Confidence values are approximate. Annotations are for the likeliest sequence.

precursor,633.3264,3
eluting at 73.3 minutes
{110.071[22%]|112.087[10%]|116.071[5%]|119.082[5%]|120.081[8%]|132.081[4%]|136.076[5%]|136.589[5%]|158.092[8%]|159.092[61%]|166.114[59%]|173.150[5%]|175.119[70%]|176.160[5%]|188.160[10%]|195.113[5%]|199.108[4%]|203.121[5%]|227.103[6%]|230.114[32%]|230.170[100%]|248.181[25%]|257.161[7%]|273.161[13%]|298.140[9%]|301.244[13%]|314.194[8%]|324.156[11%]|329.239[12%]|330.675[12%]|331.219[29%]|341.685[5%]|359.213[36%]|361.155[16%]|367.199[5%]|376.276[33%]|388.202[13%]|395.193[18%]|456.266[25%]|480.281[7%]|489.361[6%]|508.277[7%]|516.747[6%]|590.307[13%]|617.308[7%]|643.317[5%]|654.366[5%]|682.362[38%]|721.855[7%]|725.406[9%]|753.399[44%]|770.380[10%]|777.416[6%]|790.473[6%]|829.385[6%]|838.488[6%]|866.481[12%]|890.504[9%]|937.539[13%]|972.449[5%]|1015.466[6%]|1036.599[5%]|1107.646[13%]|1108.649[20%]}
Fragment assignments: y1 +R at 175.119 | y2 +R at 331.219 | y2^2+ at 166.114 | y4^2+ +VD at 273.161 | y5^2+ +D at 330.675 | y8^2+ +WAD at 516.747 | y12^2+ at 721.855 | y13^2+ +P at 770.380 | b1 +[TMT6plex]-E at 359.213 | b2 +P at 456.266 | b4 +PE at 682.362 | b5 +A at 753.399 | b6 +I at 866.481 | y1-NH3 at 158.092 | y2-NH3 at 314.194 | y5-NH3 at 643.317 | y7-NH3 at 829.385 | y8-NH3 at 1015.466 | a4 at 654.366 | a5 at 725.406 | a6 at 838.488 | internal PP at 195.113 | internal PE-CO at 199.108 | internal PE at 227.103 | internal PEA at 298.140 | internal PPE at 324.156 | internal PPEA at 395.193 | internal PPEAI at 508.277 | imm. R-NH3 at 112.087 | imm. W at 159.092 | tag ion at 230.170
Call: [TMT6plex]-EPPEAIWADDVDRR
P(correct): 99%
Also possible: none
Molecular formula: C80[13C]4H129N22[15N]O27 | Monoisotopic mass: 1896.9533 Da | Error: +2.2 ppm | Intensity explained: 65% | Backbone bonds with an ion: 9 of 13 | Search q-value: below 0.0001 | Protein's organism: Homo sapiens | Neutral mass: 1896.957 Da | Order taken from the database: P3-E4, W7-D9, V11-D12

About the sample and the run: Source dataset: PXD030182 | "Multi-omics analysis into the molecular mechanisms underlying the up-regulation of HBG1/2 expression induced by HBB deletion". The biological source of the sample is Homo sapiens. The study asks how homozygous knockout of HBB in the human erythroid progenitor cell line HUDEP2 leads to up-regulation of HBG1/2 (fetal globin). Wild-type and HBB-knockout cells (three biological replicates each) were compared by ATAC-seq, RNA-seq, TMT-labelled proteomics and TiO2-enriched phosphoproteomics. Conditions of this sample: strain: HUDEP2; material: cells; mixed conditions: wild type and HBB knockout. Cleavage enzyme: trypsin. Data were collected with HCD fragmentation on LTQ Orbitrap.